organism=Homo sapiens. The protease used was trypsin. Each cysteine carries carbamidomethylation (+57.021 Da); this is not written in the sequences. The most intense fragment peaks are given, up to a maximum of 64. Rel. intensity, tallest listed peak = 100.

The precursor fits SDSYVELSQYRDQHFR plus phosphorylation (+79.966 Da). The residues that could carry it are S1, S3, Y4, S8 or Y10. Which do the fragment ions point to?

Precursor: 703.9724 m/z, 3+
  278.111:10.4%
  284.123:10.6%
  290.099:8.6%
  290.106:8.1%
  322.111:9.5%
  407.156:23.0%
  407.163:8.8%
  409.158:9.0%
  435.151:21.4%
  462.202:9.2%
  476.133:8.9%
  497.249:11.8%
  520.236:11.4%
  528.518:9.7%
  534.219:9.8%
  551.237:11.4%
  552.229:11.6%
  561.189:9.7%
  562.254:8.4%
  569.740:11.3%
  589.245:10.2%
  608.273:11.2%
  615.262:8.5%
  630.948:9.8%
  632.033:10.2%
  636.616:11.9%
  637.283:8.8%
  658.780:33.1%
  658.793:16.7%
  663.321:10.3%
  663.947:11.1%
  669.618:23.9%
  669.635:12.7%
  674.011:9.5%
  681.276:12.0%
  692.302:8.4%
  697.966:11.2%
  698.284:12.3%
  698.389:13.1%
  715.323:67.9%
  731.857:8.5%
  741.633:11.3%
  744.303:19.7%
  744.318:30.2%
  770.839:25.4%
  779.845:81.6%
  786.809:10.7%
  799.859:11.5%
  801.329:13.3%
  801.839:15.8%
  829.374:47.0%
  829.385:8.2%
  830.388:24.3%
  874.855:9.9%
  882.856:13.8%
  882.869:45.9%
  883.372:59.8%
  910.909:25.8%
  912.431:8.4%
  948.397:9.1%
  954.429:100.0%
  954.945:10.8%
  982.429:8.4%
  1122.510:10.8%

The modification is placed on Y10, which gives SDSYVELSQY[+79.9663]RDQHFR. Y10 fits y7++ at 551.237 and y8++ at 615.262; the alternative, S8, fails to. With the modification on Y10 there is a fit to y10++ at 715.323, y11++ at 779.845 and y12++ at 829.374; with it on Y4 there is not. Ion evidence (y10++ at 715.323, y11++ at 779.845 and y12++ at 829.374) fits Y10, not S3.

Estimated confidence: 0.99
Peak assignments:
y14++	954.429
y11++	779.845
y10++	715.323
y12++	829.374
y9++	658.780
y13++	910.909
y11-H2O++	770.839
b4-H2O	435.151
precursor-NH3+++	698.284
b6	681.276
y14+++	636.616
b5	552.229
y7++	551.237
precursor-H2O+++	697.966
b5-H2O	534.219
b3	290.099
y8++	615.262